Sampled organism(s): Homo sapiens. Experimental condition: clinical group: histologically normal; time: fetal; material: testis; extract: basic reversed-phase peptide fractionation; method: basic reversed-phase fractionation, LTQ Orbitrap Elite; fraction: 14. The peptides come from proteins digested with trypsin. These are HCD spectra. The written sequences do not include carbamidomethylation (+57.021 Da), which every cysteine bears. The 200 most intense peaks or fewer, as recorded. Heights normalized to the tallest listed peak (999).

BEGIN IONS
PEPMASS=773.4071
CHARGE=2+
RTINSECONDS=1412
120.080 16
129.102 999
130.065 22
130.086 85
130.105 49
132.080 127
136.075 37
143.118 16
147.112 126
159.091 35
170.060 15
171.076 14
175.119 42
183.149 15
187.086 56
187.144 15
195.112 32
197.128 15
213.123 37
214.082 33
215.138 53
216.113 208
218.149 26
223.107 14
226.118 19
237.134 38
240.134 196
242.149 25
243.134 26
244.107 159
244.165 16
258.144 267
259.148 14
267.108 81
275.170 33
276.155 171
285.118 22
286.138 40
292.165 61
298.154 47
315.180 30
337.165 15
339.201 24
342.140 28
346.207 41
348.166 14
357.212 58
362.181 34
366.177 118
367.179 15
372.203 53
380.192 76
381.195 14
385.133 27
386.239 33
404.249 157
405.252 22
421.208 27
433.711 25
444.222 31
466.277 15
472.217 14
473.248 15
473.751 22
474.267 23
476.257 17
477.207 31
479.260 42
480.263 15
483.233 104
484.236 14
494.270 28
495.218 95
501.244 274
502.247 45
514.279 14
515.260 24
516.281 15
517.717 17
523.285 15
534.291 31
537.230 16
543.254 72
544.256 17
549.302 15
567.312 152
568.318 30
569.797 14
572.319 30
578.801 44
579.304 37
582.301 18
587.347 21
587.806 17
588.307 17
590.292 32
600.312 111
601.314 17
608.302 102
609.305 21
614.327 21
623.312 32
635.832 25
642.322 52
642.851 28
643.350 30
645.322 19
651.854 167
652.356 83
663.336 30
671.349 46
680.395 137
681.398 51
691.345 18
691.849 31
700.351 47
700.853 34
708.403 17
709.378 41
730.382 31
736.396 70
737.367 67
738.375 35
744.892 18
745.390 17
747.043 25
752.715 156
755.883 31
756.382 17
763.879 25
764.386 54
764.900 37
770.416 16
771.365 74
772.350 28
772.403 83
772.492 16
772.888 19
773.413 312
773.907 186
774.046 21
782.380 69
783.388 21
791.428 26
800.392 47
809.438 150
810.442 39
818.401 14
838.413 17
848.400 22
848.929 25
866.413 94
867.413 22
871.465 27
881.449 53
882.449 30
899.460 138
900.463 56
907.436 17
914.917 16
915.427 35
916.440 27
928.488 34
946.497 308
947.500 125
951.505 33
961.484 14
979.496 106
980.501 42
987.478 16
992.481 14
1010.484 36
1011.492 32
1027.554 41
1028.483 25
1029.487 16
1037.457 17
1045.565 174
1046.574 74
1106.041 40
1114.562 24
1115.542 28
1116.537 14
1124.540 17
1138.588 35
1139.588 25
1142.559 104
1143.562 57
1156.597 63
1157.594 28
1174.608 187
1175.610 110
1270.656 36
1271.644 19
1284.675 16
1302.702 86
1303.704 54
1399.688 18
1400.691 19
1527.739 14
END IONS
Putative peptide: GWKEVHELYKEK (99%)
Modified residues: none
Theoretical neutral mass: 1544.7987 Da
Mass error: +0.6 ppm
Explained intensity: 66%
Protein: RNA-binding protein RO60 (RO60, P10155)
Residues: 205-216
Protein's organism: Homo sapiens
Stretches of unproven order: none
Fragment assignments: y1-H2O at 129.102, y1-NH3 at 130.086, y1-H2O M+1 at 130.105, imm(Y) at 136.075, y1 at 147.112, imm(W) at 159.091, int(EL-CO) at 215.138, a2 at 216.113, int(VH) at 237.134, int(EL) at 243.134, b2 at 244.107, y2-H2O at 258.144, y2-H2O M+1 at 259.148, int(HE) at 267.108, y2 at 276.155, int(YK) at 292.165, int(WK) at 315.180, int(KEV-H2O) at 339.201, int(EVH-H2O) at 348.166, int(KEV) at 357.212, int(HEL-H2O) at 362.181, int(EVH) at 366.177, int(EVH) M+1 at 367.179, b3 at 372.203, int(HEL) at 380.192, int(HEL) M+1 at 381.195, y3-H2O at 386.239, y3 at 404.249, int(LYK) at 405.252, int(YKE) at 421.208, b7 2+ at 433.711, int(WKE) at 444.222, a4 at 473.248, y7 2+ at 473.751, int(VHEL) at 479.260, int(VHEL) M+1 at 480.263, b4-H2O at 483.233, b4-H2O M+1 at 484.236, int(KEVH) at 494.270, int(EVHE) at 495.218, b4 at 501.244, b4 M+1 at 502.247, y8-H2O 2+ at 514.279, y8 2+ at 523.285, int(ELYK) at 534.291, int(HELY) at 543.254, int(HELY) M+1 at 544.256, y4-H2O at 549.302, y4 at 567.312, y4 M+1 at 568.318, a5 at 572.319, y9-H2O 2+ at 578.801, y9-H2O 2+ M+1 at 579.304, b5-H2O at 582.301, y9 2+ at 587.806, y9 2+ M+1 at 588.307, b5 at 600.312, b5 M+1 at 601.314, b10 2+ at 635.832, y10-H2O 2+ at 642.851, y10-H2O 2+ M+1 at 643.350, y10 2+ at 651.854, y10 2+ M+1 at 652.356, y5 at 680.395, y5 M+1 at 681.398, b11-H2O 2+ at 691.345, b11 2+ at 700.351, b11 2+ M+1 at 700.853, a6 at 709.378, b6 at 737.367, b6 M+1 at 738.375, y11 2+ at 744.892, y11 2+ M+1 at 745.390, y6-H2O at 791.428, y6 at 809.438, y6 M+1 at 810.442, a7 at 838.413, b7-H2O at 848.400, b7 at 866.413, b7 M+1 at 867.413, y7-H2O at 928.488, y7 at 946.497, y7 M+1 at 947.500, a8 at 951.505, b8-H2O at 961.484, b8 at 979.496, b8 M+1 at 980.501, y8-H2O at 1027.554, y8 at 1045.565, y8 M+1 at 1046.574, a9 at 1114.562, b9-H2O at 1124.540, b9 at 1142.559, b9 M+1 at 1143.562, y9-H2O at 1156.597, y9-H2O M+1 at 1157.594, y9 at 1174.608, y9 M+1 at 1175.610, b10 at 1270.656, y10 at 1302.702, y10 M+1 at 1303.704, b11 at 1399.688, b11 M+1 at 1400.691